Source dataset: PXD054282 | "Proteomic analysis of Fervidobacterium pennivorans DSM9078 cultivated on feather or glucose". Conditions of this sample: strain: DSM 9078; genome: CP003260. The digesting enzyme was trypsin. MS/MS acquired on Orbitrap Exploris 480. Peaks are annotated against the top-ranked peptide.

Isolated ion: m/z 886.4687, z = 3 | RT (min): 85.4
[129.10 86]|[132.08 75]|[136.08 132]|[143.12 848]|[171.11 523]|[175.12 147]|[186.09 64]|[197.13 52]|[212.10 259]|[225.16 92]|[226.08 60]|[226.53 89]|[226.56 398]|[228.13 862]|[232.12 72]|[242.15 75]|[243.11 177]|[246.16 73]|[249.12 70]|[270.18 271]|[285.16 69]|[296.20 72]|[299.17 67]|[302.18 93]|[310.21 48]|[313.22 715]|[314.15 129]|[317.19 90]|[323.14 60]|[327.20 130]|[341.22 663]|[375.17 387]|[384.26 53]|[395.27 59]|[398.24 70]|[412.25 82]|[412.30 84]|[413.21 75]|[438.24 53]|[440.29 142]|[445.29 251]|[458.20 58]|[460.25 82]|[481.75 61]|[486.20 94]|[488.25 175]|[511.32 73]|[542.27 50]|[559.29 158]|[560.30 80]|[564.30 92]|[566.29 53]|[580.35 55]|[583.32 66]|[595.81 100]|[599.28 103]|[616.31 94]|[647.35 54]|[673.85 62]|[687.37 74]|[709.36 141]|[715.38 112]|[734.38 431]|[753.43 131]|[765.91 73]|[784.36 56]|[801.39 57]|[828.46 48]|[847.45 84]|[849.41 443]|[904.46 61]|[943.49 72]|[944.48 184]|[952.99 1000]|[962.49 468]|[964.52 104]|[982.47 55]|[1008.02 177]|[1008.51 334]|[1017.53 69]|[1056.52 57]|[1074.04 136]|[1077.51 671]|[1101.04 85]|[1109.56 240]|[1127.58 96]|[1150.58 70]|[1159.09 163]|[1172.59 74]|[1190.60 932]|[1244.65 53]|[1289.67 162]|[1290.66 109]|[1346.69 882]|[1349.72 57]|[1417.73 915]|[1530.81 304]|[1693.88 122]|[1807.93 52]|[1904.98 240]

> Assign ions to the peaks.
175.12 y1 +R, 246.16 y2 +A, 317.19 y3 +A, 445.29 y4 +K, 647.35 y6 +SD, 734.38 y7 +S, 849.41 y8 +D, 962.49 y9 +I, 481.75 y9²⁺, 1077.51 y10 +D, 1190.60 y11 +L, 595.81 y11²⁺, 1289.67 y12 +V, 1346.69 y13 +G, 673.85 y13²⁺, 1417.73 y14 +A, 709.36 y14²⁺, 1530.81 y15 +L, 765.91 y15²⁺, 1693.88 y16 +Y, 847.45 y16²⁺, 1807.93 y17 +N, 904.46 y17²⁺, 1904.98 y18 +P, 952.99 y18²⁺, 1074.04 y20²⁺ +NQ, 1109.56 y21²⁺ +A, 1159.09 y22²⁺ +V, 171.11 b2 +AV, 228.13 b3 +G, 341.22 b4 +I, 440.29 b5 +V, 511.32 b6 +A, 753.43 b8 +NQ, 964.52 b10 +PN, 1127.58 b11 +Y, 944.48 y9-H2O, 1172.59 y11-H2O, 1008.02 y19-H2O²⁺, 1008.51 y19-NH3²⁺, 1101.04 y21-NH3²⁺, 1150.58 y22-NH3²⁺, 143.12 a2, 313.22 a4, 186.09 AN internal, 212.10 PN internal, 242.15 LAG internal, 243.11 NQ internal, 270.18 VGI internal, 285.16 VAN internal, 314.15 ANQ internal, 375.17 PNY internal, 398.24 IVAN internal, 413.21 VANQ internal, 488.25 PNYL internal, 559.29 PNYLA internal, 616.31 PNYLAG internal, 136.08 imm. Y

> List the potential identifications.
AVGIVANQPNYLAGVLDIDSSDKAAR, probability 99%

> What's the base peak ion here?
The signal at m/z 952.99 corresponds to y18²⁺, namely the last 18 residues (PNYLAGVLDIDSSDKAAR), charge 2+.

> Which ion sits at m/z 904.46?
Assignment for m/z 904.46: y17²⁺, i.e. the last 17 residues (NYLAGVLDIDSSDKAAR), charge 2+.

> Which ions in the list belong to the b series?
b2, b3, b4, b5, b6, b8, b10 and b11.

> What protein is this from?
Acetyl-CoA carboxylase, carboxyltransferase component (Subunits alpha and beta) (Ferpe_1626, H9UDU2), residues 318 to 343.